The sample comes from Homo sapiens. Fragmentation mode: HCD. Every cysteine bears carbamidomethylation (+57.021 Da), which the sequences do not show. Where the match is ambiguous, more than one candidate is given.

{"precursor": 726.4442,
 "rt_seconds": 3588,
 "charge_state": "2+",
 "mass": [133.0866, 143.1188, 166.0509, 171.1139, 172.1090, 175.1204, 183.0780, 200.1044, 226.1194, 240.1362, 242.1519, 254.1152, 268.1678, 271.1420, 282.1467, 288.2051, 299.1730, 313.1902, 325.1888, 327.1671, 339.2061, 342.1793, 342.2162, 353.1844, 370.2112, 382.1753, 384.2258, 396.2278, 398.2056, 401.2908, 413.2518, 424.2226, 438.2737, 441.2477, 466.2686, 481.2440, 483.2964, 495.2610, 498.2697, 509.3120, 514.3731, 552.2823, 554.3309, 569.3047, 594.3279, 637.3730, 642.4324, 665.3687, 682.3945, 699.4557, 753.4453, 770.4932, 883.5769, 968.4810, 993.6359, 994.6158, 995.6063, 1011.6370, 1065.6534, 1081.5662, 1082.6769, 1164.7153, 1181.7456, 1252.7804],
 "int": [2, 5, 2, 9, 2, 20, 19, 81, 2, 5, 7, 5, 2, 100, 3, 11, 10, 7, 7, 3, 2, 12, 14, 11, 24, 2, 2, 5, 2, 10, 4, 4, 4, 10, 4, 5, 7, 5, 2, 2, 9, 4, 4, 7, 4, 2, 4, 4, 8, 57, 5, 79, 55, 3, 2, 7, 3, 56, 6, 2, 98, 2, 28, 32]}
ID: AQAVAQLAGQLLIR, 99%
Modifications: none
Molecular formula: C64H114N20O18
Species: Homo sapiens
Neutral mass: 1450.874 Da
What each peak is:
271.1420,b3
1082.6769,y10
200.1044,b2
770.4932,y7
699.4557,y6
1011.6370,y9
883.5769,y8
1252.7804,y12
1181.7456,y11
370.2112,b4
175.1204,y1
183.0780,b2-NH3
342.2162,a4
353.1844,b4-NH3
288.2051,y2
299.1730,internal-QAV
441.2477,b5
401.2908,y3
171.1139,internal-AV
514.3731,y4
682.3945,b7
313.1902,internal-AQL
242.1519,internal-QL
569.3047,b6
994.6158,y9-NH3
1065.6534,y10-NH3
254.1152,b3-NH3
143.1188,internal-AV-CO
552.2823,b6-NH3
642.4324,y5
424.2226,b5-NH3
413.2518,a5
665.3687,b7-NH3
172.1090,a2
384.2258,internal-AQLA
1164.7153,y11-NH3